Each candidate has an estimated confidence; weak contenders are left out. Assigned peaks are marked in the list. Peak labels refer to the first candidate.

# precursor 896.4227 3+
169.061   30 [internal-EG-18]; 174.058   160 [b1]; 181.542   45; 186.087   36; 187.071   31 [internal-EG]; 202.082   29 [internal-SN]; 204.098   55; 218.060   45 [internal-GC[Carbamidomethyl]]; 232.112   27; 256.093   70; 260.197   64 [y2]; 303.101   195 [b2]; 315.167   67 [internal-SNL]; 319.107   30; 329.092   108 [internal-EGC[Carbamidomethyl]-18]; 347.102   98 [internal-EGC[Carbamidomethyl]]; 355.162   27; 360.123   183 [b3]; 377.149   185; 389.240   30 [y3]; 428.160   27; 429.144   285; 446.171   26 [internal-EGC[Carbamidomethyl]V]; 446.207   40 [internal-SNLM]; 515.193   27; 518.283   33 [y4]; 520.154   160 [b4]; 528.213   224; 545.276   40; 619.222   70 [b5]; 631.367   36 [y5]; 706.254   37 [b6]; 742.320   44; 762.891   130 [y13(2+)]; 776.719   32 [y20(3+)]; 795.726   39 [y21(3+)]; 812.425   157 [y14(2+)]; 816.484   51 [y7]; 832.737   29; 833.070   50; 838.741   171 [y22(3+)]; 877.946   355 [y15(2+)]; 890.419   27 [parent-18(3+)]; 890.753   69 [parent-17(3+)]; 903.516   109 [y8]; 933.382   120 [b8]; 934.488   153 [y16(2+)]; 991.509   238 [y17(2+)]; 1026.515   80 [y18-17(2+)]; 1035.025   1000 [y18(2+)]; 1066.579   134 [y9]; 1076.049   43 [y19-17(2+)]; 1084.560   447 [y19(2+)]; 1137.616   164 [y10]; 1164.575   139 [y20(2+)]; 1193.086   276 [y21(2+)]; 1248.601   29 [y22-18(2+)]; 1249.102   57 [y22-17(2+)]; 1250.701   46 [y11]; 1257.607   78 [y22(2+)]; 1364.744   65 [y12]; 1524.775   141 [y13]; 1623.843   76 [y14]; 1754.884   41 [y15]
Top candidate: [Acetyl]-MEGC[Carbamidomethyl]VSNLMVC[Carbamidomethyl]NLAYSGKLEELK
Conf.: near certain, 99%
PTMs: acetylation on the N-terminus, carbamidomethylation on C4 and carbamidomethylation on C11
Mass error: -0.4 ppm
Taxon: Homo sapiens
Measured neutral mass: 2686.246 Da
Stretches of unproven order: G17-K18, L22-K23

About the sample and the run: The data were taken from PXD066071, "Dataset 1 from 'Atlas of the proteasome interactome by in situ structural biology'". Species of origin: Homo sapiens. Enzymatic digestion was performed using trypsin. Mass spectrometer: Orbitrap Eclipse.